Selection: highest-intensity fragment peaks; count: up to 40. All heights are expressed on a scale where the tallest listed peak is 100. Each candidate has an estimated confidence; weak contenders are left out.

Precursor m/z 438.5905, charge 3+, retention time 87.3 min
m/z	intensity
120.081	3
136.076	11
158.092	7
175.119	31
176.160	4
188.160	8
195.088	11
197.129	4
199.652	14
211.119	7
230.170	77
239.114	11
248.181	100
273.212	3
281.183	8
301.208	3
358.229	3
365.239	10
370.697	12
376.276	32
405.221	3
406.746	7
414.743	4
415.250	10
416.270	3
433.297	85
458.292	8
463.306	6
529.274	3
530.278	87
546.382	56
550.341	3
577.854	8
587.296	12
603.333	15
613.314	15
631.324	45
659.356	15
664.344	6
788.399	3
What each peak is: 376.276 is y1; 433.297 is y2; 546.382 is y3; 301.208 is b1; 358.229 is b2; 415.250 is b3; 530.278 is b4; 631.324 is b5; 416.270 is y2-NH3; 613.314 is b5-H2O; 273.212 is a1; 603.333 is a5; 211.119 is int(TH-CO); 239.114 is int(TH); 230.170 is intact tag
Call: [TMT6plex]-AGGDTHLGK[TMT6plex]
ID confidence: 0.99
Alternative assignments: none
Molecular formula: C51[13C]8H98N14[15N]2O17 | Precursor mass error: -0.6 ppm | Bond coverage: 8 of 8 | Protein match: TBC1 domain family member 9B (TBC1D9B, Q66K14) | Species: Homo sapiens | Precursor neutral mass: 1312.750 Da

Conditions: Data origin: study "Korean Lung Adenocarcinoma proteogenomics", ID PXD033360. Sample origin: Homo sapiens. Recorded for this sample: material: lung tissue; clinical group: never-smoker lung adenocarcinoma without EGFR or ALK alteration; extract: tryptic peptides, high-pH reversed-phase fraction, global proteome; fraction: 15. Protease used: trypsin. MS/MS on Q Exactive, fragmentation by HCD.